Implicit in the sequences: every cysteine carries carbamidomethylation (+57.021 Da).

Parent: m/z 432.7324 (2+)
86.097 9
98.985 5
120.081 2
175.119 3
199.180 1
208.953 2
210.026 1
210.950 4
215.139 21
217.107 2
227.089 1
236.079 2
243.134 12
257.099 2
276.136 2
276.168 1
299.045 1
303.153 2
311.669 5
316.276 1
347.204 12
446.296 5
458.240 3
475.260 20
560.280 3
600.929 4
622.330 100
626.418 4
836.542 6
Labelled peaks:
175.119	y1
276.168	y2
347.204	y3
475.260	y4
622.330	y5
311.669	y5 2+
243.134	b2
458.240	y4-NH3
303.153	y5-NH3 2+
215.139	a2
276.136	FQ internal
86.097	imm. L/I
120.081	imm. F
Hits: {"LEFQATR": "99%"}
PTMs: none; Chemical formula: C38H61N11O12; Precursor mass error: +0.2 ppm; Intensity explained: 81%; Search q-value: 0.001; Precursor neutral mass: 863.450 Da

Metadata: Proteolysis was carried out with trypsin. Instrument of acquisition: Q Exactive.